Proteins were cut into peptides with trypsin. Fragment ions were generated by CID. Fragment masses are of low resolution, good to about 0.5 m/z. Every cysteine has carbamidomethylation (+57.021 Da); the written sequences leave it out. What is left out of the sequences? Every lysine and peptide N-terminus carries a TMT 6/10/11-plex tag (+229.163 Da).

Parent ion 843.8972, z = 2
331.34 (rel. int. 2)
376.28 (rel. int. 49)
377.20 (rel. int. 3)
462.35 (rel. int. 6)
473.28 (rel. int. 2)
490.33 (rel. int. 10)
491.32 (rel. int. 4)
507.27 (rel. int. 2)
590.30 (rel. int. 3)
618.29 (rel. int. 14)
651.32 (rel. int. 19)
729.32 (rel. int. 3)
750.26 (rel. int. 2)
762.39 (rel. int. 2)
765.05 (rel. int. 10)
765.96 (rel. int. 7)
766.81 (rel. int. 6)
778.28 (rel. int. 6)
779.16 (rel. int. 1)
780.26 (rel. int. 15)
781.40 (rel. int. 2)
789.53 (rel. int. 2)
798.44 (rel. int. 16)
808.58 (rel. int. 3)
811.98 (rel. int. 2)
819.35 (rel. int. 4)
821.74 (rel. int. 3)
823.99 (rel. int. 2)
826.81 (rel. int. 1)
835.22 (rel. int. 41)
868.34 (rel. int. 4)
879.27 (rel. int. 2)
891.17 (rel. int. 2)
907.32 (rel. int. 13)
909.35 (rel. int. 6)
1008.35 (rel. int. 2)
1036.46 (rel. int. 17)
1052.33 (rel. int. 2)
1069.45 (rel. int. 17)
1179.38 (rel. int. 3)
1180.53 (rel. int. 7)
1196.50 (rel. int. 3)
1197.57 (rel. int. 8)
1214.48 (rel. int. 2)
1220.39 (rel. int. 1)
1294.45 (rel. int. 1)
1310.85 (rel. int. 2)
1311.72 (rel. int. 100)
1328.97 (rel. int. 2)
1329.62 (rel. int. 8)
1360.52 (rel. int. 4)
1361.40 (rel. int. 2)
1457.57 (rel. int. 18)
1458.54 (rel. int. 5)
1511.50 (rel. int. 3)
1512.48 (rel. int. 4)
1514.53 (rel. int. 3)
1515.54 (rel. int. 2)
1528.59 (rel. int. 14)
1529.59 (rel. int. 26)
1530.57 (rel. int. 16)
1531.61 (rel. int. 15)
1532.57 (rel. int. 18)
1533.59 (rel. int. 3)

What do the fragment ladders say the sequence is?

The neutral mass of the precursor (m/z 843.8972, 2+) is 1685.780 Da.

With water plus a proton (19.018) as the starting point, the y ladder from the C-terminus reads:
y1 376.28: +357.26 = K(+229.16)
y3 651.32: +275.04 = a mass that would fit C(+57.02) + D, or F + Q, or M(+15.99) + Q
y4 780.26: +128.94 = E
y5 909.35: +129.09 = E
y6 1069.45: +160.10 = C(+57.02)
y7 1197.57: +128.12 = Q
y8 1360.52: +162.95 = Y
MH+ - last y ion: 326.27 = P with the terminal +229.16

b ions, from the N-terminus, starting at a proton (1.007):
b2 490.33: +489.32 = a mass that would fit E + M, or F + L/I, or L/I + M(+15.99), or P + Y, after taking off the terminal +229.16
b3 618.29: +127.96 = Q
b4 778.28: +159.99 = C(+57.02)
b5 907.32: +129.04 = E
b6 1036.46: +129.14 = E
b7 1196.50: +160.04 = C(+57.02)
b8 1311.72: +115.22 = D
Remainder from the last b ion to MH+ minus water: 357.06 = K(+229.16)

Match = PYQCEECDK, mass (calc.) = 1685.779 Da.

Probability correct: 99%
Marked peaks: [(376.28, "y1"), (377.20, "y1 iso1"), (462.35, "a2"), (490.33, "b2"), (590.30, "a3"), (618.29, "b3"), (651.32, "y3"), (762.39, "y4-H2O"), (778.28, "b4"), (779.16, "b4 iso1"), (780.26, "y4"), (781.40, "y4 iso1"), (835.22, "precursor-H2O++"), (907.32, "b5"), (909.35, "y5"), (1036.46, "b6"), (1069.45, "y6"), (1180.53, "y7-NH3"), (1196.50, "b7"), (1197.57, "y7"), (1311.72, "b8"), (1360.52, "y8"), (1361.40, "y8 iso1")]